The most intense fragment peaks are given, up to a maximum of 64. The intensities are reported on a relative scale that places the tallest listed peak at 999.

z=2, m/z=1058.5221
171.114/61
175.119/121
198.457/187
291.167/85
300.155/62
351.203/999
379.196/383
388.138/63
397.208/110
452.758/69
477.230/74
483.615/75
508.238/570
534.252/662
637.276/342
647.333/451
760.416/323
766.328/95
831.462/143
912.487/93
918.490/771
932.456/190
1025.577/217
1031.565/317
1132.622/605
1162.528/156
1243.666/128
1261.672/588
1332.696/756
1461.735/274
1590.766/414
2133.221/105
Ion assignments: 291.167 [y3] | 477.230 [y5] | 534.252 [y6] | 647.333 [y7] | 760.416 [y8] | 831.462 [y9] | 918.490 [y10] | 1031.565 [y11] | 1132.622 [y12] | 1261.672 [y13] | 1332.696 [y14] | 1461.735 [y15] | 1590.766 [y16] | 397.208 [b4] | 1243.666 [y13-H2O] | 379.196 [b4-H2O] | 508.238 [b5-H2O] | 637.276 [b6-H2O] | 766.328 [b7-H2O] | 171.114 [internal GL] | 300.155 [internal GLE] | 388.138 [internal EEE]
Candidate peptides:
- EPGLEEEAETLSALLGGEGSK (99%)
PTMs: none; Precursor mass error: +3.6 ppm; Matched intensity: 77%; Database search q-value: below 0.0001; Neutral mass: 2115.030 Da

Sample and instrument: The sample originates from Sordaria macrospora. Recorded for this sample: strain: R19027 (wild type); genotype: wild type; genome: PRJNA391581; material: mycelium; time: 7 days; medium: BMM liquid medium; method: trypsin digestion, pH 8. Proteins were subjected to digestion with trypsin.